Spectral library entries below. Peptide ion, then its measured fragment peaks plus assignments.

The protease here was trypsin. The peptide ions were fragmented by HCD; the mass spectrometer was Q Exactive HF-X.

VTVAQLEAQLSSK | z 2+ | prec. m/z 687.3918
101.073	13	immonium Q
120.083	100	?
129.104	14	y_1-18
143.120	17	?
147.115	19	y_1
159.079	11	?
171.115	26	?
173.131	41	a_2
183.115	37	b_2-18
184.074	10	?
187.074	31	?
199.183	17	?
200.106	15	?
201.126	59	b_2
229.097	18	?
230.118	9	?
233.168	25	?
234.152	9	?
242.153	11	?
261.163	11	?
282.185	65	b_3-18
284.201	25	?
299.175	18	internal VAQ
300.199	13	b_3
300.919	9	?
321.181	27	y_3
332.202	11	?
334.144	57	?
348.194	12	?
367.201	10	?
371.236	14	b_4
405.181	9	?
434.266	18	y_4
435.222	11	?
436.231	9	?
493.274	9	y_9-18(2+)
519.293	9	?
537.297	10	?
562.328	11	y_5
593.296	40	?
594.298	43	?
633.365	31	y_6
684.385	11	?
706.383	18	?
707.383	26	?
762.408	56	y_7
853.454	15	?
854.458	39	?
855.458	40	?
861.499	21	?
875.495	57	y_8
877.994	12	?
924.491	17	?
925.494	53	?
926.496	56	?
986.529	16	y_9-17
1003.555	40	y_9
1017.594	17	?
1018.592	27	?
1038.574	9	?
1039.570	19	?
1074.592	66	y_10
1089.630	21	?
1173.659	25	y_11
Match confidence: 0.99

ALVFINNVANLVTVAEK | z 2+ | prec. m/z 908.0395
120.082	17	immonium F
129.104	6	y_1-18
130.088	4	y_1-17
136.077	5	?
147.115	13	y_1
157.136	17	a_2
185.131	72	b_2
219.152	7	internal VF-28
229.096	6	internal NN
233.168	14	internal FI-28
239.178	15	?
247.148	15	internal VF
258.147	5	y_2-18
261.164	7	internal FI
276.160	10	y_2
284.201	100	b_3
300.935	10	?
328.167	6	internal NNV
332.200	10	?
347.197	39	y_3
352.263	5	?
360.233	10	internal LVF
367.237	4	?
375.208	5	internal FIN
386.248	5	?
397.286	7	?
403.276	17	a_4
431.271	48	b_4
445.286	5	?
446.267	13	y_4
480.323	10	?
498.333	7	?
516.362	7	a_5
544.357	7	b_5
547.316	38	y_5
557.310	6	?
571.296	6	?
588.319	11	?
593.404	4	?
611.419	5	?
626.330	5	?
642.337	4	?
646.386	18	y_6
715.341	5	?
755.422	7	b_7-17
759.472	7	y_7
772.442	4	b_7
828.431	4	?
854.481	6	b_8-17
871.527	6	?
873.518	23	y_8
944.554	75	y_9
963.475	15	?
1043.625	20	y_10
1092.519	15	?
1157.667	22	y_11
1205.603	16	?
1254.693	7	y_12-17
1271.710	61	y_12
1318.696	7	?
1384.800	24	y_13
1419.733	10	?
1531.882	13	y_14
1532.862	11	?
Match confidence: 0.99

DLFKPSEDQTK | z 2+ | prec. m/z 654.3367
110.073	5	?
120.083	35	immonium F
129.104	91	y_1-18
130.088	8	y_1-17
136.077	8	?
147.115	17	y_1
175.122	16	?
200.106	3	?
201.126	29	a_2
204.137	9	?
205.067	3	?
221.132	4	?
228.138	4	?
229.122	35	b_2
230.154	12	y_2-18
231.153	3	?
240.139	3	?
243.138	3	?
244.096	3	internal DQ
248.164	8	y_2
249.127	12	?
276.174	32	internal FK
300.931	8	?
305.186	9	?
313.193	4	internal KPS
331.168	4	?
331.206	3	?
339.171	5	?
350.175	4	?
357.180	3	?
359.198	6	y_3-17
367.167	5	?
376.190	5	b_3
406.235	8	?
410.210	4	?
412.153	4	?
413.222	5	?
418.135	3	?
428.220	11	?
430.271	6	?
433.215	9	?
466.746	12	y_8(2+)
470.774	5	?
491.255	6	y_4
517.268	4	?
529.350	7	?
540.279	6	y_9(2+)
541.306	5	?
557.235	4	?
590.795	4	?
596.822	4	y_10(2+)
626.381	4	?
636.352	12	?
640.267	3	?
645.334	7	precursor-18(2+)
645.826	12	precursor-17(2+)
646.316	23	?
707.333	5	y_6
786.374	8	y_7-18
804.384	100	y_7
877.404	8	?
932.475	18	y_8
1033.521	4	?
1079.555	9	y_9
Match confidence: 0.99

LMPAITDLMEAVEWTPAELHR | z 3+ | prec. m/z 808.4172
102.057	6	immonium E
104.055	4	immonium M
130.067	15	?
141.104	11	internal PA-28
159.094	39	immonium W
169.100	28	internal PA
169.136	51	?
175.121	9	y_1
217.140	55	a_2
228.108	3	?
229.122	4	internal DL
245.135	16	b_2
282.185	12	internal PAI
288.138	5	internal WT
300.925	5	?
312.183	6	y_2
330.169	4	internal ITD
361.705	31	y_6(2+)
365.223	3	?
383.234	5	internal PAIT
412.229	9	y_7(2+)
413.228	3	b_4
425.267	8	y_3
436.220	9	?
462.239	2	?
471.741	12	?
480.251	4	?
498.261	11	internal PAITD
505.272	3	y_8(2+)
521.276	6	?
554.313	4	y_4
560.244	3	?
560.788	4	y_9-18(2+)
569.793	3	y_9(2+)
590.255	3	?
593.335	2	?
611.350	11	internal PAITDL
625.350	5	y_5
661.293	5	?
721.042	4	?
722.404	100	y_6
727.044	5	y_19(3+)
742.390	10	b_7
760.364	4	?
779.425	2	?
823.453	37	y_7
871.434	15	?
889.411	2	?
942.473	25	?
949.476	3	y_16(2+)
949.966	3	?
1006.016	3	y_17(2+)
1009.535	33	y_8
1041.542	13	y_18(2+)
1081.057	2	y_19-18(2+)
1081.535	3	?
1090.063	13	y_19(2+)
1120.567	3	y_9-18
1138.578	31	y_9
1170.584	16	?
1237.648	11	y_10
1308.683	8	y_11
1437.738	7	y_12
1568.782	4	y_13
Match confidence: 0.99

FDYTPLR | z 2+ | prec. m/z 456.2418
103.056	3	?
120.083	100	immonium F
129.104	2	?
136.077	27	immonium Y
147.114	2	?
157.136	10	?
175.090	1	?
175.121	14	y_1
183.152	2	internal PL-28
185.131	5	?
185.167	33	?
187.110	1	?
190.088	1	?
191.121	6	?
192.105	2	?
193.135	2	?
211.147	2	internal PL
213.163	16	?
213.185	1	?
217.100	18	?
235.111	27	a_2
237.127	5	internal YT-28
251.105	1	?
255.148	3	?
263.106	24	b_2
265.122	3	internal YT
288.209	1	y_2
294.184	3	?
300.160	2	?
300.942	2	?
316.186	2	y_5-18(2+)
351.207	6	?
367.251	1	y_3-18
368.234	9	y_3-17
373.700	1	y_6-18(2+)
380.158	2	?
385.261	35	y_3
387.275	2	?
418.212	1	?
426.172	1	b_3
428.255	1	?
435.193	2	?
439.141	2	?
442.282	4	?
451.269	1	?
469.283	2	y_4-17
486.310	23	y_4
514.274	7	?
515.341	3	?
602.369	19	?
605.349	3	?
613.343	6	?
631.364	6	y_5-18
632.359	2	?
649.375	59	y_5
683.431	1	?
701.439	49	?
720.386	1	?
728.370	16	?
746.391	3	y_6-18
764.404	37	y_6
799.408	19	?
814.526	4	?
Match confidence: 0.99